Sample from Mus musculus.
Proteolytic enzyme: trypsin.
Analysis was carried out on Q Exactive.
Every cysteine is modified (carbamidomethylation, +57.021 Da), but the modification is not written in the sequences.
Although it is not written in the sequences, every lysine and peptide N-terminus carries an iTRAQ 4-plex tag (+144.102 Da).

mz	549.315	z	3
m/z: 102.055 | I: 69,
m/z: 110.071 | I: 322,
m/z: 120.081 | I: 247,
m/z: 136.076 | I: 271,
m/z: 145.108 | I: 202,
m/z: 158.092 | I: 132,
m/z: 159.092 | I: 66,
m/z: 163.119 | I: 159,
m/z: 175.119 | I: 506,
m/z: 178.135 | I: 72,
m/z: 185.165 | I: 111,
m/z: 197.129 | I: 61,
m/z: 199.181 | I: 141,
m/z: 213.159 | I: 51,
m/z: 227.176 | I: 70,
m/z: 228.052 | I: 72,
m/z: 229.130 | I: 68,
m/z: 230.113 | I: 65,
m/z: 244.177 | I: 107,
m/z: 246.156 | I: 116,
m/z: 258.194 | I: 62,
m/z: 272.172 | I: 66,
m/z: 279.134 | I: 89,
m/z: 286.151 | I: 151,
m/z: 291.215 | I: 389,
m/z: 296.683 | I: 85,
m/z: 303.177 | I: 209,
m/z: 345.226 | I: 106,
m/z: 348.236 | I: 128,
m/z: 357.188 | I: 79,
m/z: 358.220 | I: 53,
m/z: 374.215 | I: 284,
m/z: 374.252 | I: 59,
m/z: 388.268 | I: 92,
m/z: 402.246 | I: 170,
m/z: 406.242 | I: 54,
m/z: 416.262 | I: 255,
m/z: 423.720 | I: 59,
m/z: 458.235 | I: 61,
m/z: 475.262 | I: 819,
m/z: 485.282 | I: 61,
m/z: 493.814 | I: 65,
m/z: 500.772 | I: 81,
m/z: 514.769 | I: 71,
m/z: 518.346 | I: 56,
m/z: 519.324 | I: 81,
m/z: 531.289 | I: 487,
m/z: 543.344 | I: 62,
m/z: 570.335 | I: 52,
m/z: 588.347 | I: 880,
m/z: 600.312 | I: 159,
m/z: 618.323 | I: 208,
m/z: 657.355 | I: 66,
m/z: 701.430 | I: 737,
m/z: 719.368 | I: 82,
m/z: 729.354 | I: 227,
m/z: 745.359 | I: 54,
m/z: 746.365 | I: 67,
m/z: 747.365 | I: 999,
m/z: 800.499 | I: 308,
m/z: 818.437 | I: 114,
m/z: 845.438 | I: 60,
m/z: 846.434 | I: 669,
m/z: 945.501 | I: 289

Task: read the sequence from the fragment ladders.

A neutral mass of 1644.923 Da follows from the precursor at m/z 549.315 with charge 3+.

y series, reading in from the C-terminus, initial value water plus a proton (19.018):
y1 175.119: +156.101 = R
y2 246.156: +71.037 = A
y3 303.177: +57.021 = G
y4 374.215: +71.038 = A
y5 475.262: +101.047 = T
y6 588.347: +113.085 = L/I
y7 701.430: +113.083 = L/I
y8 800.499: +99.069 = V
Whole peptide (MH+) minus the last y ion: 845.43 = a gap, left open

The b ions, taken from the N-terminus, build up from a proton (1.007):
b1 244.177: +243.170 = V with the terminal +144.10
b2 345.226: +101.049 = T
b3 416.262: +71.036 = A
b4 531.289: +115.027 = a gap consistent with D
b5 618.323: +87.034 = S
b6 747.365: +129.042 = E
b7 846.434: +99.069 = V
b8 945.501: +99.067 = V

From these steps alone: VTA{115.027}SEVVLLTAGAR. L stands for leucine or isoleucine, which have the same mass.

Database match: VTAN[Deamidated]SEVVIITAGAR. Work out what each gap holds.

Gap 115.027 -> N[Deamidated] (115.027)
The peptide's calculated mass is 1644.917 Da.

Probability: 99%
Labelled peaks:
imm E	102.055
whole tag	145.108
y1-NH3	158.092
y1	175.119
int. VI-CO	185.165
int. II-CO	199.181
int. VI	213.159
int. II	227.176
y2-NH3	229.130
int. TAG	230.113
b1	244.177
y2	246.156
y3-NH3	286.151
y3	303.177
b2	345.226
y4-NH3	357.188
y4	374.215
a3	388.268
b3	416.262
y5-NH3	458.235
y5	475.262
b4	531.289
y6-H2O	570.335
y6	588.347
b5-H2O	600.312
b5	618.323
y7	701.430
a6	719.368
b6-H2O	729.354
b6	747.365
y8	800.499
a7	818.437
b7	846.434
b8	945.501